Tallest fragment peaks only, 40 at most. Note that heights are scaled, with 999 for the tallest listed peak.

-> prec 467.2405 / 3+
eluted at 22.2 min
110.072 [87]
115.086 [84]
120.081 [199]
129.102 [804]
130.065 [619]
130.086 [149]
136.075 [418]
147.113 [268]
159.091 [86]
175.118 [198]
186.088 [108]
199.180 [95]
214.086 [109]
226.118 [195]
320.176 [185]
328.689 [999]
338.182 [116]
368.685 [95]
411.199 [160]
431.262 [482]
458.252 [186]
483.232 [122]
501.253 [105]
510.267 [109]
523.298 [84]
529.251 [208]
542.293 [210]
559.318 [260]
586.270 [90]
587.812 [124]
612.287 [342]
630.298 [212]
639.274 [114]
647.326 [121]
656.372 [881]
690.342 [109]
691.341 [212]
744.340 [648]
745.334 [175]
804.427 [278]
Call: GREWTNPQGQVK (confidence 0.99)
Elemental formula: C60H94N20O19
Calculated monoisotopic mass: 1398.7004 Da
Precursor mass error: -0.5 ppm
Bonds covered: 6 of 11
Source protein: DUF3127 domain-containing protein (SAMN05192545_3751, A0ABY0UZI9)
Location: 67-78
Peak assignments: {"147.113": "y1", "431.262": "y4", "559.318": "y5", "656.372": "y6", "328.689": "y6(2+)", "529.251": "b4", "630.298": "b5", "744.340": "b6", "129.102": "y1-H2O", "130.086": "y1-NH3", "542.293": "y5-NH3", "320.176": "y6-NH3(2+)", "612.287": "b5-H2O", "501.253": "a4", "186.088": "internal QG", "226.118": "internal PQ", "411.199": "internal PQGQ", "510.267": "internal PQGQV", "159.091": "Imm-W"}

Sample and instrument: The sample was prepared from Maribacter sp. MAR_2009_72. Experimental condition: strain: MAR_2009_72 (DSM 29384); material: cells; medium: HaHa_100V with 0.3 g/L casamino acids; treatment: galactose; dose: 2 g/L; time: harvest at OD600 0.25. Protease used: trypsin. Mass spectrometer Q Exactive HF, fragmentation HCD.